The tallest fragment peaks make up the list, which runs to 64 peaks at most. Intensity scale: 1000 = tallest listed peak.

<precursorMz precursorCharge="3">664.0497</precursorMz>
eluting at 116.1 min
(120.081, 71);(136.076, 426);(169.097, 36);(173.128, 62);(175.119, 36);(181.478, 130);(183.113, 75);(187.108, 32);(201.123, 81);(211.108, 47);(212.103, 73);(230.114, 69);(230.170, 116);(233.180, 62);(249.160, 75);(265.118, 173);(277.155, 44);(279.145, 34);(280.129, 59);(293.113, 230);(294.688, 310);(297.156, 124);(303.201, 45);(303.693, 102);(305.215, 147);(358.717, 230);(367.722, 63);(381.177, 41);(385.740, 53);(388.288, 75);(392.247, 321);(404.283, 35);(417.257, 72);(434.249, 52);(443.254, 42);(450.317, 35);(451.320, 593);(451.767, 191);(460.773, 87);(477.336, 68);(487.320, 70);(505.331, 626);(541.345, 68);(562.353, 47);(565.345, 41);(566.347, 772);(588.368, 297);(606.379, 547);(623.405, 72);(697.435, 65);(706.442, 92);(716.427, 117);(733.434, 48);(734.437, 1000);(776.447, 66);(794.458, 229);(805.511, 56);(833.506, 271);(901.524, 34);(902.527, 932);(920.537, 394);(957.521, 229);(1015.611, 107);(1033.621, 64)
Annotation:
mz,ion
734.44,b4
902.53,b6-H2O
566.35,y2
505.33,b2
451.32,y1
606.38,b3
136.08,immonium Y
920.54,b6
392.25,b1
588.37,b3-H2O
833.51,b5
293.11,int. YE
794.46,y4
957.52,y5
265.12,int. YE-CO
305.22,cleaved tag
716.43,b4-H2O
1015.61,b7-H2O
706.44,a4
201.12,int. SI
183.11,int. SI-H2O
249.16,int. IY-CO
212.10,int. TQ-H2O
487.32,b2-H2O
230.11,int. TQ
477.34,a2
776.45,y4-H2O
1033.62,b7
173.13,int. SI-CO
805.51,a5
277.16,int. IY
169.10,int. VS-H2O
187.11,int. VS
Matches:
* (tmtpro)-SITQVSIYEVDK(tmtpro) | 99%
Monoisotopic mass: 1989.1280 Da
Precursor mass error: -0.3 ppm
Share of listed intensity explained: 77%
Observed mass: 1989.127 Da
Residues the ladder does not order: E9-V10

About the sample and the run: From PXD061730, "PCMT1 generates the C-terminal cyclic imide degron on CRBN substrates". Species listed for the study: Homo sapiens and Mus musculus. Experimental condition: run type: fraction series; material: hippocampus; tmt channels: wild type and Crbn knockout mice (4 each); fraction: 10. Protease: trypsin. Measured on Orbitrap Eclipse (HCD).